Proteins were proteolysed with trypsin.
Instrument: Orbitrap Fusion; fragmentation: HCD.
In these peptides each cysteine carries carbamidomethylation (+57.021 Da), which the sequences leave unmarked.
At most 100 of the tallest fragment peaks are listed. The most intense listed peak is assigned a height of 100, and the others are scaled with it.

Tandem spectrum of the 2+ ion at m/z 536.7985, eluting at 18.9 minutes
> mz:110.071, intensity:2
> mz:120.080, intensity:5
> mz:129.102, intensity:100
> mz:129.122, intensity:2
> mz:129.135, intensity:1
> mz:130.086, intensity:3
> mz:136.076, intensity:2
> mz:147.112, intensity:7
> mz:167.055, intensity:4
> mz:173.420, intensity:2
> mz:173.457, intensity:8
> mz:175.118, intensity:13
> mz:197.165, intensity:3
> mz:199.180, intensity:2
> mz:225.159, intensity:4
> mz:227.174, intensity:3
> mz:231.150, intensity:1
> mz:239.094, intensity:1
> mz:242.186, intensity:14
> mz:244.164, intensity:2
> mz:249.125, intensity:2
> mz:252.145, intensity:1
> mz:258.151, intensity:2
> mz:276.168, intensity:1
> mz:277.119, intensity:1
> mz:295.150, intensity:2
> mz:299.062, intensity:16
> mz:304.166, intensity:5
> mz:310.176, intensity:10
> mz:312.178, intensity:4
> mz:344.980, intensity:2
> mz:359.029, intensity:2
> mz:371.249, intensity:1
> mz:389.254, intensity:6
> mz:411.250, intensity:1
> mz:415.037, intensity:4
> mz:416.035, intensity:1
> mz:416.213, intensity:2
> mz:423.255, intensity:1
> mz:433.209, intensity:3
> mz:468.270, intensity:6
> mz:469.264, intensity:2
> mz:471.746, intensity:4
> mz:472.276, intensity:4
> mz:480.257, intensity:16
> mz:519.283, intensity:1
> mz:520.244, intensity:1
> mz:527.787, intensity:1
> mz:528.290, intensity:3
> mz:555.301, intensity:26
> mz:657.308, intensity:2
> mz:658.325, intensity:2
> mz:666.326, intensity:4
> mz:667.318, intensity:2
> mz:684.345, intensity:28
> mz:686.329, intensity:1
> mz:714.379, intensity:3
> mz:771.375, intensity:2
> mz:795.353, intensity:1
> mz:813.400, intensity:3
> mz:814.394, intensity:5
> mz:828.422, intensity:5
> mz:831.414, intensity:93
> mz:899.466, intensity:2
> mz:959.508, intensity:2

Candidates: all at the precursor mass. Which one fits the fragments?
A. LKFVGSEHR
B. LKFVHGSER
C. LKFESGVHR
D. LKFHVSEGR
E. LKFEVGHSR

C, peptide LKFESGVHR. Matched b and y ions by option: 9 for A, 9 for B, 12 for C, 8 for D and 9 for E.

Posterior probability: 99%
What each peak is: y7+ (831.414), y6+ (684.345), y5+ (555.301), y8++ (480.257), b2+ (242.186), y1+ (175.118), b3+ (389.254), y4+ (468.270), immonium F (120.080), y7-NH3+ (814.394), y8-NH3++ (471.746), b2-NH3+ (225.159), y2+ (312.178), y7-H2O+ (813.400), prec-NH3++ (528.290), y2-NH3+ (295.150), y6-NH3+ (667.318), y8+ (959.508), int FE-CO (249.125), y7++ (416.213), immonium H (110.071), int FE (277.119), b3-H2O+ (371.249), y3+ (411.250)